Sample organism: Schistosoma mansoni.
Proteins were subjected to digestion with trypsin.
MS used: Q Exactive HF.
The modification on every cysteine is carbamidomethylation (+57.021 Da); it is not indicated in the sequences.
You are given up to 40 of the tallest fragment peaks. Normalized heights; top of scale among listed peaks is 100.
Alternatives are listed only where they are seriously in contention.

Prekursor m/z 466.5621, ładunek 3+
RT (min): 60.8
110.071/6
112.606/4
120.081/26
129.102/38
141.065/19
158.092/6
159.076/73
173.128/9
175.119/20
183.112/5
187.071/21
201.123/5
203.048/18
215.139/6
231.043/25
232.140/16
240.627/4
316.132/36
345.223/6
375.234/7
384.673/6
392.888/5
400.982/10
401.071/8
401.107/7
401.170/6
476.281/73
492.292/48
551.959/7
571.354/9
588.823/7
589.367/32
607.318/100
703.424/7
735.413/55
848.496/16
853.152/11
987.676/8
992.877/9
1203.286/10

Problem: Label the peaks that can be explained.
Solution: 175.119 = y1 +R, 232.140 = y2 +G, 345.223 = y3 +L, 492.292 = y4 +F, 607.318 = y5 +D, 735.413 = y6 +K, 848.496 = y7 +L, 187.071 = b2 +DA, 158.092 = y1-NH3, 159.076 = a2, 120.081 = imm F

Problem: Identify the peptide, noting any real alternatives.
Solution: DATDM(ox)LKDFLGR (99%)